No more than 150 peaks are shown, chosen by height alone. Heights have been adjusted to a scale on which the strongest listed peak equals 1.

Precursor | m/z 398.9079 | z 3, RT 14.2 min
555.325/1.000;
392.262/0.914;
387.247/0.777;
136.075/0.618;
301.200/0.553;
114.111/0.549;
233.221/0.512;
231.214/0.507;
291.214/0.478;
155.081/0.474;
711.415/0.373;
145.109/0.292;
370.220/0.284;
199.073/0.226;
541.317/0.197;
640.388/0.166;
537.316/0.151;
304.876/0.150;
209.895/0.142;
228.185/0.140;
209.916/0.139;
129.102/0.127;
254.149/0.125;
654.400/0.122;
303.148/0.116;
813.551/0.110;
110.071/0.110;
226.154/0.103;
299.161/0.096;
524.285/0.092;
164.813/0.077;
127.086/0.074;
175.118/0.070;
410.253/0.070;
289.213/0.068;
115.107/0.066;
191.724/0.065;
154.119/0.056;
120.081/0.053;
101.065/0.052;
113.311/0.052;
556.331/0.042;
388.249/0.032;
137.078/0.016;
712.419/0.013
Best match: NK[iTRAQ4plex]PGVYTK[iTRAQ4plex] (99%)
PTMs: an iTRAQ 4-plex tag on K2 and an iTRAQ 4-plex tag on K8
Precursor error: +0.6 ppm
Share of listed intensity explained: 65%
Backbone bonds with an ion: 6 of 7
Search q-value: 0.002
Residues whose order the peaks leave open: N1-K2
Assigned peaks: 291.214 y1+, 392.262 y2+, 555.325 y3+, 654.400 y4+, 711.415 y5+, 387.247 b2+, 541.317 b4+, 640.388 b5+, 537.316 y3-H2O+, 370.220 b2-NH3+, 127.086 PG-CO internal, 155.081 PG internal, 254.149 PGV internal, 136.075 imm(Y), 145.109 intact tag, 114.111 tag reporter, 115.107 tag reporter, 137.078 imm(Y) isotope, 388.249 b2+ isotope, 556.331 y3+ isotope, 712.419 y5+ isotope

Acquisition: The study's record names Triticum aestivum and Triticum turgidum subsp. durum. Sample details: material: wholemeal flour (grain); extract: total extractable protein (50% 1-propanol, Tris-HCl, DTT), tryptic peptides; itraq mix: control cultivar (114, 116) and ATI-silenced line (115, 117). The sample was digested using trypsin. Source instrument: Q Exactive HF.